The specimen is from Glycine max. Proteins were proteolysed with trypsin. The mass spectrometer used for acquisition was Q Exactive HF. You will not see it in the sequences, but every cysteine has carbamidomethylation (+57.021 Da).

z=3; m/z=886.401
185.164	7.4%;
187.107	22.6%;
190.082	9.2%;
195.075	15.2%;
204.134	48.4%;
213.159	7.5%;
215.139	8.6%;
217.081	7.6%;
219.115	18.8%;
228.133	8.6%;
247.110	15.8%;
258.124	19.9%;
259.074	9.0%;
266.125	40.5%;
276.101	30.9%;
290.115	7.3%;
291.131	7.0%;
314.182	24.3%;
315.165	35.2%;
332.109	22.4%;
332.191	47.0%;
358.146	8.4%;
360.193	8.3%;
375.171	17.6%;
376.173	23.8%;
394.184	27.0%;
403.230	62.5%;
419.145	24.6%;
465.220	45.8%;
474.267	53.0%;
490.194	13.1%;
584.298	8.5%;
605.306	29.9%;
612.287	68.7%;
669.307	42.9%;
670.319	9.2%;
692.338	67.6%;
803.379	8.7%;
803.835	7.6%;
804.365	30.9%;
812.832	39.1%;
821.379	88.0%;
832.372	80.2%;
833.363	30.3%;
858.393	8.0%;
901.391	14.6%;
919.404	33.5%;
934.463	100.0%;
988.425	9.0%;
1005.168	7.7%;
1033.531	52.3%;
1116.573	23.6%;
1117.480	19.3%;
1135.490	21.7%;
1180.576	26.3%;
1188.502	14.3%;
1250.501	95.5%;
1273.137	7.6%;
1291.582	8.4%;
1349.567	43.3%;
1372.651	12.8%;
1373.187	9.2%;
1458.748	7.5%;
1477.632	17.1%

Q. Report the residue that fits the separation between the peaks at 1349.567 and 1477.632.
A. Subtraction gives 128.065, which matches the residue mass of glutamine (Q) (128.059).

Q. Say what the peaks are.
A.
y9: 934.463
b11: 1250.501
y8: 821.379
b7: 832.372
b5: 612.287
y7: 692.338
y4: 403.230
y5: 474.267
y10: 1033.531
y2: 204.134
y3: 332.191
b4: 465.220
b12: 1349.567
b6: 669.307
b2: 266.125
b14 2+: 812.832
y3-NH3: 315.165
b8: 919.404
internal QM(+15.99): 276.101
y6: 605.306
b3: 394.184
y11: 1180.576
y3-H2O: 314.182
b3-H2O: 376.173
y11-CH4SO: 1116.573
y2-NH3: 187.107
internal SED: 332.109
b10: 1135.490
b10-H2O: 1117.480
internal M(+15.99)V-CO: 219.115
internal VQM(+15.99): 375.171
b13: 1477.632
internal M(+15.99)V: 247.110
b8-H2O: 901.391
internal DVQM(+15.99): 490.194
b9-H2O: 988.425
y8-H2O: 803.379
internal VQ: 228.133
y12-NH3: 1291.582
internal M(+15.99)VI: 360.193
internal SE: 217.081
b14-H2O 2+: 803.835
internal VI: 213.159
internal VI-CO: 185.164
internal SMA: 290.115

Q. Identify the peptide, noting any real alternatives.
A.
1. HQQAFGYSSEDVQM(+15.99)VIESMAAQGK [99%]

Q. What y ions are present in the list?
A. y2, y3, y4, y5, y6, y7, y8, y9, y10 and y11.